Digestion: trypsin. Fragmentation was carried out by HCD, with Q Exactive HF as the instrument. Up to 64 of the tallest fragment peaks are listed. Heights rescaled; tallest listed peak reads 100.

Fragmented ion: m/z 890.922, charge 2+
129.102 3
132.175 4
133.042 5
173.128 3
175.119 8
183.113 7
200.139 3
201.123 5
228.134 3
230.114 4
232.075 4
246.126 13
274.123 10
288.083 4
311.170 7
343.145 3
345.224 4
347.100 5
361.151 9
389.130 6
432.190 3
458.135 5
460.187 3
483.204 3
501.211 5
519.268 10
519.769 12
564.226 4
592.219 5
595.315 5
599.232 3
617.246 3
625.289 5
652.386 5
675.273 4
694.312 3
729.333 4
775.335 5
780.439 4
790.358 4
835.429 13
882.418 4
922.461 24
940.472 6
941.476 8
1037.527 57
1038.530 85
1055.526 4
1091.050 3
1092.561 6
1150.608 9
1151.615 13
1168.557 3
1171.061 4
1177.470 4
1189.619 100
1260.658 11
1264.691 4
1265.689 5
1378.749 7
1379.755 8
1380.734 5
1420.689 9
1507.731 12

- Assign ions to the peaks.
  y(1) +R 175.119 | y(5) 625.289 | y(7) +PI 835.429 | y(8) +S 922.461 | y(10) +GI 1092.561 | y(11) +P 1189.619 | y(11)++ 595.315 | y(12) +A 1260.658 | y(13) +C(+57.02) 1420.689 | y(14) +S 1507.731 | b(2) +C(+57.02)L 274.123 | b(3) +S 361.151 | b(5) +C(+57.02)A 592.219 | b(3)-H2O 343.145 | a(1) 133.042 | a(2) 246.126 | a(5) 564.226 | precursor-NH3++ 882.418 | int(LSC(+57.02)A) 432.190

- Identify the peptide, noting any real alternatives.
  C(+57.02)LSC(+57.02)APGISPISFSER
How sure: near certain
Close rivals: none

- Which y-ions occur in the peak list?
  y1, y5, y7, y8, y10, y11, y12, y13 and y14.

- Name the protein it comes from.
  Alanine--glyoxylate aminotransferase family protein (JAZ07_02645, A0A9E4K9B0, Candidatus Thiodiazotropha), residues 199 to 214.

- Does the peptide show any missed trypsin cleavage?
  It has none.

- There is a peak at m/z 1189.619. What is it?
  You are looking at y(11) at m/z 1189.619, which corresponds to the last 11 residues (PGISPISFSER), charge 1+.